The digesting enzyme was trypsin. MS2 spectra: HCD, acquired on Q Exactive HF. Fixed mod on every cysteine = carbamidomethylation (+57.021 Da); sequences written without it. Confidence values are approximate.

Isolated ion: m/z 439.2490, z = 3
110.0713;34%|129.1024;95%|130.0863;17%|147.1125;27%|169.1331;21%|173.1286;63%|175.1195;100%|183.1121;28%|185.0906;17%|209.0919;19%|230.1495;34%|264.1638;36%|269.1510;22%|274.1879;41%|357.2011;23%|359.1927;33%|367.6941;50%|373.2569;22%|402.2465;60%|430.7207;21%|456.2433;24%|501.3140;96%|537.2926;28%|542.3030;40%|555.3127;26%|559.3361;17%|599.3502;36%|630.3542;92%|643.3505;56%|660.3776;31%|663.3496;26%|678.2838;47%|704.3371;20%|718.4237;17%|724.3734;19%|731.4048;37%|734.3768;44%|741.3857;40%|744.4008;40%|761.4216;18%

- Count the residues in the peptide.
  11 residues in total.

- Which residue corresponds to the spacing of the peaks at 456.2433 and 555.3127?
  Subtraction gives 99.0694, which matches the residue mass of valine (V) (99.0684).

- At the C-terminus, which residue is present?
  R, that is, arginine.

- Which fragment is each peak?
  y1 175.1195, b2 230.1495, b5-H2O^2+ 269.1510, y2 274.1879, b3 359.1927, y3 402.2465, b4 456.2433, y4-NH3 542.3030, b5 555.3127, y4 559.3361, y5-NH3 643.3505, y5 660.3776, y6-NH3 744.4008, y6 761.4216

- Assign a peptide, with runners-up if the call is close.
  TKEPVTTR[Deamidated]QVR, 90%

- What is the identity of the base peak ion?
  The signal at m/z 175.1195 corresponds to y1, namely the last residue (R), charge 1+.

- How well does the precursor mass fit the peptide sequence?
  Calc. m/z 439.2491, error -0.3 ppm.